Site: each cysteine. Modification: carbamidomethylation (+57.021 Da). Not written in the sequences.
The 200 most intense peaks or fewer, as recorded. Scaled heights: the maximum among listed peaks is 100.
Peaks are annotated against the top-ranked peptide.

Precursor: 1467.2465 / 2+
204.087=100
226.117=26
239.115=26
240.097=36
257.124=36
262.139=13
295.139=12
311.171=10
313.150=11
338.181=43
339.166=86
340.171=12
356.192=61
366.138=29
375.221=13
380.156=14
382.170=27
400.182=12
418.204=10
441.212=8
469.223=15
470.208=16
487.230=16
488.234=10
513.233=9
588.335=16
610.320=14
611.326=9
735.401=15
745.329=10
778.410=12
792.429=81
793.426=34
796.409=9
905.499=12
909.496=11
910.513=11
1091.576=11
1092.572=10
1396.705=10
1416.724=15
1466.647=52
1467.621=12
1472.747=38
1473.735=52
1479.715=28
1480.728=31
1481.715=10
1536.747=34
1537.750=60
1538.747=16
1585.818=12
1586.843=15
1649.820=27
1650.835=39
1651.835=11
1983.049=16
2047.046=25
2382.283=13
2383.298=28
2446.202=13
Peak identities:
m/z 226.12: internal PGA
m/z 239.12: b2-18
m/z 240.10: b2-17
m/z 257.12: b2
m/z 262.14: y2
m/z 313.15: internal PGAS
m/z 338.18: b3-18
m/z 339.17: b3-17
m/z 340.17: b3-17 13C
m/z 356.19: b3
m/z 375.22: y3
m/z 400.18: internal PGASS
m/z 418.20: internal VGFN
m/z 588.34: y5
m/z 735.40: y6
m/z 792.43: y7
m/z 793.43: y7 13C
Peptide call: QQVLPGASSPLSVFGPSGM[+15.9949]WVGFNVIDK
Conf.: 75%
Runners-up: QQVLP[+15.9949]GASSPLSVFGPSGMWVGFNVIDK (confidence 10%)
The fragments leave the site open.
Taxon: Dreissena polymorpha
Observed mass: 2932.478 Da

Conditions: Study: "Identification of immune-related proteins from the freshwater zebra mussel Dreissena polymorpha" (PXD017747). Biological source: Dreissena polymorpha. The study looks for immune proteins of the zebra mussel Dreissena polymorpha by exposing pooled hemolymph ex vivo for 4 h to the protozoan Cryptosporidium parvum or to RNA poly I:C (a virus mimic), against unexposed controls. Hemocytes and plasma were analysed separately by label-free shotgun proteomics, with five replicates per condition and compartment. Digest: trypsin. Recorded on Q Exactive HF.